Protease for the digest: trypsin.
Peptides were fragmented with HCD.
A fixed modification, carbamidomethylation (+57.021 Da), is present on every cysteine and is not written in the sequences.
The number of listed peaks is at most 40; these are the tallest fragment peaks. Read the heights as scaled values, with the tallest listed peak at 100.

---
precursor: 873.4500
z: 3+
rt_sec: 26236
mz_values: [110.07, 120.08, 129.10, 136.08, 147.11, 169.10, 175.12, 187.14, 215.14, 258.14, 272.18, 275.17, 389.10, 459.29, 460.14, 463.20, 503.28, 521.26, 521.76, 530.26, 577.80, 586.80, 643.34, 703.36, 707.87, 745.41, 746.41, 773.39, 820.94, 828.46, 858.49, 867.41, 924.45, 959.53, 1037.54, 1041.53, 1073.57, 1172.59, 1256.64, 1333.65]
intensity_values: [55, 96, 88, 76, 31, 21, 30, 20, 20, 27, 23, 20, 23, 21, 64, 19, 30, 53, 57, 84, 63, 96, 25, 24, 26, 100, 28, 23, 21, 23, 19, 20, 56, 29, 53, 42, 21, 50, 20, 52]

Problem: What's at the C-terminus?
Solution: K, that is, lysine.

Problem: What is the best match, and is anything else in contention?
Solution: STHHPGLLDTLIEMNTILEDIQK, probability 90%

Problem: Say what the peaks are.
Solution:
- 745.41: y6
- 586.80: b11^2+
- 129.10: y1-H2O
- 530.26: b10^2+
- 577.80: b11-H2O^2+
- 521.76: b10-H2O^2+ isotope
- 110.07: imm(H)
- 521.26: b10-H2O^2+
- 1333.65: y11
- 1172.59: b11
- 1041.53: b10-H2O
- 147.11: y1
- 503.28: y4
- 959.53: y8
- 258.14: y2-NH3
- 707.87: b13^2+
- 643.34: b12^2+
- 773.39: b14^2+
- 1073.57: y9
- 187.14: internal TL-CO
- 215.14: internal TL
- 275.17: y2
- 463.20: b4
- 858.49: y7

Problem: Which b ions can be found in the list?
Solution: b4, b10, b11, b12, b13 and b14.

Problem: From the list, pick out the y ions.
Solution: y1, y2, y4, y6, y7, y8, y9 and y11.

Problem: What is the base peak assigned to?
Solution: You are looking at y6 at m/z 745.41, which corresponds to the last 6 residues (LEDIQK), charge 1+.

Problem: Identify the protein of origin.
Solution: Dynein axonemal heavy chain 2 (DNAH2, Q9P225), residues 1496 to 1518.